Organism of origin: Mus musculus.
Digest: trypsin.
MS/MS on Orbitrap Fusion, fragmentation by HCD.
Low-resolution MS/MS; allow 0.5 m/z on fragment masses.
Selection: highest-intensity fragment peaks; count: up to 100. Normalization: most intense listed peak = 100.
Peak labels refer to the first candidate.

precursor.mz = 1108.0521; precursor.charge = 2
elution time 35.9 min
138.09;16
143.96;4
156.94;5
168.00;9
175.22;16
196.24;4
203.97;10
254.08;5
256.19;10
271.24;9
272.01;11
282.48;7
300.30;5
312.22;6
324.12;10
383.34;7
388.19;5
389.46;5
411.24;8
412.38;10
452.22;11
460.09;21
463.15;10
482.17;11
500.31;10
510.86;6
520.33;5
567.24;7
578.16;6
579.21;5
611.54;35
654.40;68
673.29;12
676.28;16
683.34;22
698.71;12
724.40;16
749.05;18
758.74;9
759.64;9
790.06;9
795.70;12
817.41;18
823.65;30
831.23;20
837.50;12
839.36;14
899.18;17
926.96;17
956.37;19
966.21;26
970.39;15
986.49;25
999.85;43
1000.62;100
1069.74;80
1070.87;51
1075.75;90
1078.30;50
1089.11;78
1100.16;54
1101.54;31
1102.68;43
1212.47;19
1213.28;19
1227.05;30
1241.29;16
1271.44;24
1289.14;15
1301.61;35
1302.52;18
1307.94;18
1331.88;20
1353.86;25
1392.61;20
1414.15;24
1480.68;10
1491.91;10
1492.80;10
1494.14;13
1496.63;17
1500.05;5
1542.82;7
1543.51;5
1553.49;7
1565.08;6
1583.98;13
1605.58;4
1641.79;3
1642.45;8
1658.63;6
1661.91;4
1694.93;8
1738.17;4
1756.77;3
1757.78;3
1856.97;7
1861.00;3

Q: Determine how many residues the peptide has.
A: 21 residues in total.

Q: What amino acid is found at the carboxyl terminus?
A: R, arginine.

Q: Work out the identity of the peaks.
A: y1 +R 175.22, y2 +P 272.01, y4 +TS 460.09, y11 1101.54, y13 +YK 1392.61, y14 +V 1491.91, y19++ 999.85, b4 411.24, b5 +A 482.17, b6 +E 611.54, b7 +I 724.40, b8 +V 823.65, b9 +Y 986.49, b14 1496.63, b14++ 749.05, b15 +S 1583.98, b18 +GDT 1856.97, y2-H2O 254.08, a4 383.34, y14 13C 1492.80

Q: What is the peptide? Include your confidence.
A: TDHGAEIVYKSPVVSGDTSPR, almost certain

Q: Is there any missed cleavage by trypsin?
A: The peptide has 1, after K10.

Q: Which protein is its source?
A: Microtubule-associated protein tau (Mapt, P10637), residues 678 to 698.

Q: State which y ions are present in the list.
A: y1, y2, y4, y11, y13, y14 and y19.

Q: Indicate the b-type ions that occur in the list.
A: b4, b5, b6, b7, b8, b9, b14, b15 and b18.